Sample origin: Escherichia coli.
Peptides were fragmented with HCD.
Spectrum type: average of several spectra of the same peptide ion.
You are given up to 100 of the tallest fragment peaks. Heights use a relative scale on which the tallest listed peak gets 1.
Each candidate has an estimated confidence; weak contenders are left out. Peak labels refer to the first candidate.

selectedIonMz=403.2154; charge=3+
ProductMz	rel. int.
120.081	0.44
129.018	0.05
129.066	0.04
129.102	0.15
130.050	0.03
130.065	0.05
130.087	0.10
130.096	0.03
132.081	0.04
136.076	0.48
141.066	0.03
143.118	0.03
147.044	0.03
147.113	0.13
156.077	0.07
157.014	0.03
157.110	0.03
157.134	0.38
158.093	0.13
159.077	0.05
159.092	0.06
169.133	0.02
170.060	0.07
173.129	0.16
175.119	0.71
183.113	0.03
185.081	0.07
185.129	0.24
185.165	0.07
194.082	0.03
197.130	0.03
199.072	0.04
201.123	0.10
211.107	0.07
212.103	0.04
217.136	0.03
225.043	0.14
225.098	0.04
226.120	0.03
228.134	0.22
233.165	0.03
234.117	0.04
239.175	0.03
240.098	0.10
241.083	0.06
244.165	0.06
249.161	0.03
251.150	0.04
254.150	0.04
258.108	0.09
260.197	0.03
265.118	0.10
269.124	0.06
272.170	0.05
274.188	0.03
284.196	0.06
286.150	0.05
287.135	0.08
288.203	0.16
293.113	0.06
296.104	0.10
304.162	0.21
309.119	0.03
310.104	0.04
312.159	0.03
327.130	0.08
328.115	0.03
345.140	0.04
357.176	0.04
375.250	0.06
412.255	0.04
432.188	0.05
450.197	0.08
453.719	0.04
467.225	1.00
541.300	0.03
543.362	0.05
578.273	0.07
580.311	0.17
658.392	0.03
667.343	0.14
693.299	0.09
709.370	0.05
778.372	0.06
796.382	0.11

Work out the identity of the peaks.
175.119 y1 +R, 304.162 y2 +E, 467.225 y3 +Y, 234.117 y3²⁺, 580.311 y4 +I, 667.343 y5 +S, 796.382 y6 +E, 185.129 b2 +AL, 284.196 b3 +V, 412.255 b4 +Q, 541.300 b5 +E, 157.110 y1-H2O, 158.093 y1-NH3, 286.150 y2-H2O, 287.135 y2-NH3, 450.197 y3-NH3, 778.372 y6-H2O, 453.719 y7-H2O²⁺, 157.134 a2, 173.129 internal SI-CO, 183.113 internal SI-H2O, 201.123 internal SI, 228.134 internal VQ, 240.098 internal QE-H2O, 258.108 internal QE, 265.118 internal YE-CO, 293.113 internal YE, 327.130 internal QES-H2O, 345.140 internal QES, 357.176 internal VQE, 136.076 Y immonium

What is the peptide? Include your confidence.
ALVQESIYER [high]

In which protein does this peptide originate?
Aldehyde dehydrogenase B (aldB, P37685), residues 313 to 322.

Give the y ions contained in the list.
y1, y2, y3, y4, y5 and y6.

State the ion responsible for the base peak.
The ion at m/z 467.225 is y3, corresponding to the last 3 residues (YER), charge 1+.

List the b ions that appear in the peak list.
b2, b3, b4 and b5.